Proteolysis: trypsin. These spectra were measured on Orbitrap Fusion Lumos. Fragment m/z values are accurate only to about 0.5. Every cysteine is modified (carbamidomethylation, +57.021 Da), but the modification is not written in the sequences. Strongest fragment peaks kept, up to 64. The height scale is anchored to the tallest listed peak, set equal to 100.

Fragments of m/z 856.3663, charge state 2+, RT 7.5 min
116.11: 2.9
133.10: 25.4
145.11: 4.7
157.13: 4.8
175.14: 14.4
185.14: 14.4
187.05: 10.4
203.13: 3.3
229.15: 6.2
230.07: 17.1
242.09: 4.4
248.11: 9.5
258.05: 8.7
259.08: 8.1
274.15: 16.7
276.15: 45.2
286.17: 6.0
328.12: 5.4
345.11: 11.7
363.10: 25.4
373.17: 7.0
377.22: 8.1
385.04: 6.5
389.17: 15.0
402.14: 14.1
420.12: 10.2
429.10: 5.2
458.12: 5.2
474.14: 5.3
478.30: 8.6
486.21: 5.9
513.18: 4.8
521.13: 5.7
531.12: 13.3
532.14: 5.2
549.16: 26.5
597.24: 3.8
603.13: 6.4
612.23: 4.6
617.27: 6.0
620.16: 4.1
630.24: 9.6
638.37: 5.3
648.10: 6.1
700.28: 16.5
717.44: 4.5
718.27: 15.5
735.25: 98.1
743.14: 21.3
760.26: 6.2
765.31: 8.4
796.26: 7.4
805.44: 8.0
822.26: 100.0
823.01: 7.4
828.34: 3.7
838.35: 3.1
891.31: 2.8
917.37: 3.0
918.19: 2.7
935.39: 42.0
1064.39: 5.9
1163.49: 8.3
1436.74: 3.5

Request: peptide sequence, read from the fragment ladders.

Precursor (2+) at m/z 856.3663: neutral mass 1710.718 Da.

y ions in order from the C-terminus, measured from water plus a proton (19.018):
y1 175.14: +156.12 = R
y2 276.15: +101.01 = T
y3 377.22: +101.07 = T
y4 478.30: +101.08 = T
y5 638.37: +160.07 = C(+57.02)
y6 735.25: +96.88 = P
y7 822.26: +87.01 = S
y8 935.39: +113.13 = L/I
y9 1064.39: +129.00 = E
y10 1163.49: +99.10 = V
y ion 1436.74: +273.25 = a mass that would fit C(+57.02) + L/I, or S + W
Delta (MH+ - last y): 274.99 = a mass that would fit C(+57.02) + D, or F + K/Q, or K/Q + M(+15.99)

Reading the b ions from the N-terminus, with a proton (1.007) as the start:
b ion 363.10: +362.09 = residues not identified by this step
b ion 420.12: +57.02 = G
b ion 549.16: +129.04 = E
b ion 648.10: +98.94 = V

Across the two ladders, b 363.10 to the complement of y 1436.74: 87.11 = S

Together the steps give {274.99}SGEVELSPCTTTR, with each open stretch written as its mass. Leu and Ile weigh the same, so both are written L.

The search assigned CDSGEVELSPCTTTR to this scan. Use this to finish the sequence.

The gap of 274.99 is C(+57.02)D, calculated 275.058.
Whole peptide: calculated 1710.719 Da, measured 1710.718.

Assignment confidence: 99%
Annotation: y1 at 175.14 | y2 at 276.15 | y3 at 377.22 | y4 at 478.30 | y5 at 638.37 | y6 at 735.25 | y7 at 822.26 | y8 at 935.39 | y9 at 1064.39 | y10 at 1163.49 | y13 at 1436.74 | b3 at 363.10 | b4 at 420.12 | b5 at 549.16 | b6 at 648.10 | y1-H2O at 157.13 | y6-H2O at 717.44 | y6-NH3 at 718.27 | y7-NH3 at 805.44 | y8-H2O at 917.37 | b2-H2O at 258.05 | b3-H2O at 345.11 | b4-H2O at 402.14 | b5-H2O at 531.12 | b6-H2O at 630.24 | b7-NH3 at 760.26 | a1 at 133.10 | a2 at 248.11 | a5 at 521.13